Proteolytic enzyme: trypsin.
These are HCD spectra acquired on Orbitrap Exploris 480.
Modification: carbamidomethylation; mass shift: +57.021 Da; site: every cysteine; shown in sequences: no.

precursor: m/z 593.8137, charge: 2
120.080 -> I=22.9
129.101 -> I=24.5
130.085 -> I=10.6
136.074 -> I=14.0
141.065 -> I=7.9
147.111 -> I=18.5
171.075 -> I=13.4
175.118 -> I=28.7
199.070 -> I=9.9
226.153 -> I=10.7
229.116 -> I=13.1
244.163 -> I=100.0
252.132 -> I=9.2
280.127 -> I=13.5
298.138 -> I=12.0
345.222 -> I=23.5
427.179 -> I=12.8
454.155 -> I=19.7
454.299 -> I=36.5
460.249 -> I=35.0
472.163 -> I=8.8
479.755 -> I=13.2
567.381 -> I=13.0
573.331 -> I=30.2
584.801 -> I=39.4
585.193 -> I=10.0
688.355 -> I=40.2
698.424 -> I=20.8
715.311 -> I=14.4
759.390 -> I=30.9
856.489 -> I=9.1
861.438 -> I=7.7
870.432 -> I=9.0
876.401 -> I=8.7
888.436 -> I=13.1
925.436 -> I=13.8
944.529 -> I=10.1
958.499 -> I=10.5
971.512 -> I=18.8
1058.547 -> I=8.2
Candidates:
  QSDGTMLPLPK, very high
Mods: none
Calculated mass: 1185.6064 Da
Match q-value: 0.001
Peaks accounted for:
120.080 -> I=22.9 ?
129.101 -> I=24.5 y1-H2O
130.085 -> I=10.6 y1-NH3
136.074 -> I=14.0 ?
141.065 -> I=7.9 ?
147.111 -> I=18.5 y1
171.075 -> I=13.4 ?
175.118 -> I=28.7 ?
199.070 -> I=9.9 b2-NH3
226.153 -> I=10.7 y2-H2O
229.116 -> I=13.1 ?
244.163 -> I=100.0 y2
252.132 -> I=9.2 ?
280.127 -> I=13.5 ?
298.138 -> I=12.0 ?
345.222 -> I=23.5 ?
427.179 -> I=12.8 ?
454.155 -> I=19.7 ?
454.299 -> I=36.5 y4
460.249 -> I=35.0 ?
472.163 -> I=8.8 b5-NH3
479.755 -> I=13.2 ?
567.381 -> I=13.0 y5
573.331 -> I=30.2 ?
584.801 -> I=39.4 precursor-H2O^2
585.193 -> I=10.0 ?
688.355 -> I=40.2 ?
698.424 -> I=20.8 y6
715.311 -> I=14.4 b7-H2O
759.390 -> I=30.9 ?
856.489 -> I=9.1 y8
861.438 -> I=7.7 ?
870.432 -> I=9.0 ?
876.401 -> I=8.7 ?
888.436 -> I=13.1 ?
925.436 -> I=13.8 b9-H2O
944.529 -> I=10.1 ?
958.499 -> I=10.5 ?
971.512 -> I=18.8 y9
1058.547 -> I=8.2 y10